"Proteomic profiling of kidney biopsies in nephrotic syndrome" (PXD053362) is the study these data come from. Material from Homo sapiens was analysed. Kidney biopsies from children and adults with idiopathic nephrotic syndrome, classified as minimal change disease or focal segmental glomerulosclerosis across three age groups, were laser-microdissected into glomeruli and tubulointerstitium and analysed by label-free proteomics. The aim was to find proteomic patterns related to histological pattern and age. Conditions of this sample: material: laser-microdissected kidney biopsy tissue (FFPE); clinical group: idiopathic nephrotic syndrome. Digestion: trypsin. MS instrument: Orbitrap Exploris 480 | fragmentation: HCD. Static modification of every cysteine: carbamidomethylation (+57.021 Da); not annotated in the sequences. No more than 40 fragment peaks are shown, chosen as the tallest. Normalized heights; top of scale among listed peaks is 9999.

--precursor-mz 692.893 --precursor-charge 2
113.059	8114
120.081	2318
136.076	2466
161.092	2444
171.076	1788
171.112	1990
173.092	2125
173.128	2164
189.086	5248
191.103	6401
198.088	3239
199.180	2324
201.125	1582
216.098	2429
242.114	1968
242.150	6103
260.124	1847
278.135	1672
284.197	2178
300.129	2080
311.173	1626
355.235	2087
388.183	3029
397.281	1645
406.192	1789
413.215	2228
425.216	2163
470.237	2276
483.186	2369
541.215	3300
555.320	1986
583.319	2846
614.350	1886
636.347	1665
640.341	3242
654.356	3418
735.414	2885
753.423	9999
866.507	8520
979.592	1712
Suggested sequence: IGGGQGIAVIIQSTA
Conf.: 99%
Elemental formula: C60H105N17O20
Bonds covered: 10 of 14
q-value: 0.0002
Measured neutral mass: 1383.771 Da
Peptide ends: one end was not made by the enzyme
Fragment ions: 753.423 (b9), 866.507 (b10), 191.103 (y2), 242.150 (IQ internal), 189.086 (ST internal), 654.356 (b8), 198.088 (QS-H2O internal), 388.183 (y4-H2O), 735.414 (b9-H2O), 583.319 (b7), 161.092 (ST-CO internal), 216.098 (QS internal), 470.237 (b6), 413.215 (b5), 284.197 (IAV internal), 173.092 (y2-H2O), 355.235 (IIQ internal), 300.129 (GGGQ internal), 171.112 (b2), 555.320 (a7), 614.350 (y6-H2O), 260.124 (y3-H2O), 406.192 (y4), 171.076 (ST-H2O internal), 979.592 (b11), 278.135 (y3), 636.347 (b8-H2O), 397.281 (IAVI internal)